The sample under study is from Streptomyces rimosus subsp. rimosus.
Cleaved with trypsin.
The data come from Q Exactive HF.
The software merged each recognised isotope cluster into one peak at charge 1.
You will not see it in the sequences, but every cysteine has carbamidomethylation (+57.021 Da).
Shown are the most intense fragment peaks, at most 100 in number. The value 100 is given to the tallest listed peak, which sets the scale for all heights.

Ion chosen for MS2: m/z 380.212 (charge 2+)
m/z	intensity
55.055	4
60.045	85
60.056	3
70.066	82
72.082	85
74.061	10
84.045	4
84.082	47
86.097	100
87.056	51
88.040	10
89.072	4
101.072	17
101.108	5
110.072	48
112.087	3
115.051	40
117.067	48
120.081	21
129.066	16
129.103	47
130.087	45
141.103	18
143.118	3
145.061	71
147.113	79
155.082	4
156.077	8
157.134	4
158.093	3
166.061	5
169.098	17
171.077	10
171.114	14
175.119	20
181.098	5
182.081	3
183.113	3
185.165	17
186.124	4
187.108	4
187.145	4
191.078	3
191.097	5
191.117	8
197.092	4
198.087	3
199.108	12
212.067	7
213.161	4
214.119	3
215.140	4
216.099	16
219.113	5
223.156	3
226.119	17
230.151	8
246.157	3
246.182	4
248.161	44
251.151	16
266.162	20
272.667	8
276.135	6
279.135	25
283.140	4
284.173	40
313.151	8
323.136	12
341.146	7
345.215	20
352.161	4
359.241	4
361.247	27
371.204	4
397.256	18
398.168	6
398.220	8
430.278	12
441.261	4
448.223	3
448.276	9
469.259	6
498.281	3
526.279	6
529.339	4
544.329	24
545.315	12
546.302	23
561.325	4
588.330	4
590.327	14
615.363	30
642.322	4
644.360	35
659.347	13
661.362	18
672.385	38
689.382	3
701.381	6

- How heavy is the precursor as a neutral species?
  758.409 Da, from (m/z − 1.00728) × 2.

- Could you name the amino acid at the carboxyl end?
  It is lysine (K).

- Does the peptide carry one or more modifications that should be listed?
  No, there is none to report.

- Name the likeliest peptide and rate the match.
  SGAFLHK
Reliability: very strong

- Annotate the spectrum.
  a1 at 60.05; Imm-K-NH3 at 84.08; Imm-L/I at 86.10; Imm-K at 101.11; Imm-H at 110.07; a2 at 117.07; Imm-F at 120.08; y1-H2O at 129.10; y1-NH3 at 130.09; b2 at 145.06; y1 at 147.11; b3-H2O at 198.09; b3 at 216.10; y2-H2O at 266.16; y4(2+) at 272.67; int(GAF) at 276.14; y2 at 284.17; prec-H2O(2+) at 371.20; y3 at 397.26; int(FLH) at 398.22; int(AFLH) at 469.26; y4 at 544.33; y5 at 615.36; y6 at 672.39